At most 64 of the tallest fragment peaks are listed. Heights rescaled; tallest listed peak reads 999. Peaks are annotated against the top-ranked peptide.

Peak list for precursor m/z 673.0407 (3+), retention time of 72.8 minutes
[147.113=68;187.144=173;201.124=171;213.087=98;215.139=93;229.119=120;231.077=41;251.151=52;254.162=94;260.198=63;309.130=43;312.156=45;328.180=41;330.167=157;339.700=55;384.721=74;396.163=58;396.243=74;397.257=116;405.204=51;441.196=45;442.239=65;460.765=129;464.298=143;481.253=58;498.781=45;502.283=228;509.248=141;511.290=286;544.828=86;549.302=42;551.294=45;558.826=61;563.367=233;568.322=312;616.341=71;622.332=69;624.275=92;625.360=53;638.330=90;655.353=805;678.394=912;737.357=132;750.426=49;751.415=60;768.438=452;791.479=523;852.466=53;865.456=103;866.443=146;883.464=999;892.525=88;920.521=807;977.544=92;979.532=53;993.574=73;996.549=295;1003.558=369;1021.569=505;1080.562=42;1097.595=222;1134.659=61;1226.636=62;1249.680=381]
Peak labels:
147.113 → y1 +K
260.198 → y2 +L
397.257 → y3 +H
568.322 → y5 +GN
655.353 → y6 +S
328.180 → y6^2
768.438 → y7 +L
384.721 → y7^2
883.464 → y8 +N[+0.9840]
442.239 → y8^2
996.549 → y9 +L
498.781 → y9^2
1097.595 → y10 +T
549.302 → y10^2
1226.636 → y11 +E
254.162 → b2 +RP
464.298 → b4 +PL
563.367 → b5 +V
678.394 → b6 +D
339.700 → b6^2
791.479 → b7 +L
396.243 → b7^2
920.521 → b8 +E
460.765 → b8^2
1021.569 → b9 +T
1134.659 → b10 +L
1249.680 → b11 +N[+0.9840]
551.294 → y5-NH3
638.330 → y6-NH3
750.426 → y7-H2O
751.415 → y7-NH3
865.456 → y8-H2O
866.443 → y8-NH3
1080.562 → y10-NH3
1003.558 → b9-H2O
502.283 → b9-H2O^2
558.826 → b10-H2O^2
616.341 → b11-H2O^2
892.525 → a8
993.574 → a9
187.144 → int(TL-CO)
201.124 → int(LS)
215.139 → int(TL)
229.119 → int(DL)
251.151 → int(HL)
309.130 → int(GNH)
312.156 → int(TLN[+0.9840]-H2O)
330.167 → int(TLN[+0.9840])
396.163 → int(SGNH)
Rank 1: RPPLVDLETLN[+0.9840]LSGNHLK (99%)
Monoisotopic mass: 2016.1004 Da
Intensity explained: 88%
Bonds covered: 14 of 17
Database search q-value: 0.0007
Order not fixed by the main ion series: R1-P2, P3-L4, G14-N15

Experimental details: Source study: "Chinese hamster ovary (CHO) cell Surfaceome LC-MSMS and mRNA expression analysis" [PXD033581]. The analysed material came from Cricetulus griseus. Recorded for this sample: strain: CHO cells; material: cells; extract: cell surface capture N-glycopeptides (biotin hydrazide, streptavidin, PNGaseF release). Proteolysis was carried out with trypsin. MS used: Q Exactive HF-X.